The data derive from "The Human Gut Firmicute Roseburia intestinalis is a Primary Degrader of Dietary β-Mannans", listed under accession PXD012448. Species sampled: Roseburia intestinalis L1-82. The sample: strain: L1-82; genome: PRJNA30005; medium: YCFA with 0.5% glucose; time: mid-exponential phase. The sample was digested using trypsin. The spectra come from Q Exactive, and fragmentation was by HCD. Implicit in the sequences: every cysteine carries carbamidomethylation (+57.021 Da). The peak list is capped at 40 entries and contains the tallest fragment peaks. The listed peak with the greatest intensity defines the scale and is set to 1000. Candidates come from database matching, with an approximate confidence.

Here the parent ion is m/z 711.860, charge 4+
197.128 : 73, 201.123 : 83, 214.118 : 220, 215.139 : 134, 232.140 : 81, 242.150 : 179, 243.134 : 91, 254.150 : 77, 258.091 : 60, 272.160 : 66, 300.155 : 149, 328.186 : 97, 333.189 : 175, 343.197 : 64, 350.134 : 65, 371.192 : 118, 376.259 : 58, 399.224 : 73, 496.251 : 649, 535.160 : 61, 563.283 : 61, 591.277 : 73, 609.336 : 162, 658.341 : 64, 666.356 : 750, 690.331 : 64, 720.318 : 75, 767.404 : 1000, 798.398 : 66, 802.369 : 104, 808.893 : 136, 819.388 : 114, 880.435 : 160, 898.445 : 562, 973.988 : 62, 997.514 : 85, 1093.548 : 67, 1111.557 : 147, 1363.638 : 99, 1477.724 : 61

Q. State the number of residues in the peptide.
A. Number of residues: 27.

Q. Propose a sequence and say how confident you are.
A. AGLEGYEVGKETELGTVNVMTGIYTGR
How sure: 99%
Lower-ranked matches: none close

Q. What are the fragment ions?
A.
232.140  y2
333.189  y3
496.251  y4
609.336  y5
666.356  y6
767.404  y7
898.445  y8
997.514  y9
1111.557  y10
242.150  b3
371.192  b4
591.277  b6
720.318  b7
819.388  b8
1363.638  b13
973.988  b19²⁺
880.435  y8-H2O
1093.548  y10-H2O
808.893  b16-H2O²⁺
343.197  a4
563.283  a6
201.123  internal TV
214.118  internal VN
215.139  internal LE-CO
243.134  internal LE
254.150  internal LGT-H2O
272.160  internal LGT
300.155  internal GLE
350.134  internal EGY

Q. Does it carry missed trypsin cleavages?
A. Yes; the enzyme missed 1, after K10.

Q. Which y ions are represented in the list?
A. y2, y3, y4, y5, y6, y7, y8, y9 and y10.

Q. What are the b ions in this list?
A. b3, b4, b6, b7, b8, b13 and b19.

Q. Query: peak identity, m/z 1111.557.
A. m/z 1111.557 is y10: the last 10 residues (NVMTGIYTGR), charge 1+.